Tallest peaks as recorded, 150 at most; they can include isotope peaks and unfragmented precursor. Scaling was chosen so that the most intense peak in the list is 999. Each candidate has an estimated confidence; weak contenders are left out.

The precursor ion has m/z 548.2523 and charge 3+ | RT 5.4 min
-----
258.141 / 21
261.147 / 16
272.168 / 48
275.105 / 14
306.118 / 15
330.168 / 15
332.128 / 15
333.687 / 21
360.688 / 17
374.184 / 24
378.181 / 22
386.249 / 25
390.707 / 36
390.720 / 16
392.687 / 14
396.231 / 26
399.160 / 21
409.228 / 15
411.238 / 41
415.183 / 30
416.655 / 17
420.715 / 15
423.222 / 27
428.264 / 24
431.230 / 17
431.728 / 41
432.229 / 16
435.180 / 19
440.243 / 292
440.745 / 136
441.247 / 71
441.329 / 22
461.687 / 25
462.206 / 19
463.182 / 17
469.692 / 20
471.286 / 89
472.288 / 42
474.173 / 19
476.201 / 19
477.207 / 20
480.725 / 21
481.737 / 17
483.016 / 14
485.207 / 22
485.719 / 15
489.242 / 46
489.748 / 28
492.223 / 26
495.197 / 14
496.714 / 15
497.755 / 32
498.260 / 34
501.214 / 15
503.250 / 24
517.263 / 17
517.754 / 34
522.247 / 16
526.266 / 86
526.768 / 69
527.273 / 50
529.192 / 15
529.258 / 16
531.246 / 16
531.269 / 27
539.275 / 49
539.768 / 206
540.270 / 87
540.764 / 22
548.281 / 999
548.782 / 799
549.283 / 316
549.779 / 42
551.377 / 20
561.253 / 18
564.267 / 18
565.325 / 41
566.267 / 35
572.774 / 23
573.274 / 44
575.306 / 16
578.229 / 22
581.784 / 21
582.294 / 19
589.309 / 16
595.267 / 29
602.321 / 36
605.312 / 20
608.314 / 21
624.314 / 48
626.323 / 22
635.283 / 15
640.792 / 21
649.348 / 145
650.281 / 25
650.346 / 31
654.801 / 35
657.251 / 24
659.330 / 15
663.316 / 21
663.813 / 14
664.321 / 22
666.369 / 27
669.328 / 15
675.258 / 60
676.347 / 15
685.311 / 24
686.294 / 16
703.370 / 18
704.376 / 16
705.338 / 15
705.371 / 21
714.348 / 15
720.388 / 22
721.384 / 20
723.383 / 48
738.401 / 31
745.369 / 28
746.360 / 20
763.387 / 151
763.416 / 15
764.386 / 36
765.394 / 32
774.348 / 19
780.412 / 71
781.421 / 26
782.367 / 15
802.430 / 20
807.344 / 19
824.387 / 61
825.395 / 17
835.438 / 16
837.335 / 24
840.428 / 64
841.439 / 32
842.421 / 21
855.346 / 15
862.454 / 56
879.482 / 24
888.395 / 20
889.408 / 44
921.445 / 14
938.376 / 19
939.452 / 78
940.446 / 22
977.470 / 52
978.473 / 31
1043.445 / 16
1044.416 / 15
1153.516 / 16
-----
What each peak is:
471.286  y4
602.321  y5 +M
703.370  y6 +T
840.428  y7 +H
420.715  y7 2+
489.242  y8 2+ +H
517.754  y9 2+ +G
581.784  y10 2+ +Q
663.316  y11 2+ +Y
258.141  y2-NH3
572.774  y10-H2O 2+
573.274  y10-NH3 2+
654.801  y11-NH3 2+
463.182  b4-H2O
461.687  b8-H2O 2+
578.229  b10-NH3 2+
472.288  y4 isotope
489.748  y8 2+ isotope
663.813  y11 2+ isotope
664.321  y11 2+ 2nd isotope
704.376  y6 isotope
Proposed peptides:
* ESTYQGHHTMPVQK [fairly confident, 90%]
Modifications: none; Calculated mass: 1641.7569 Da; Matched intensity: 9%; Cleavages seen: 8 of 13

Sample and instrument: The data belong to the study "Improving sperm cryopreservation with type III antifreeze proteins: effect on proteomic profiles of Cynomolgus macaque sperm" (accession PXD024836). Recorded for this sample: organism: Macaca fascicularis; material: sperm. Proteolysis: trypsin. Analysis was carried out on timsTOF Pro.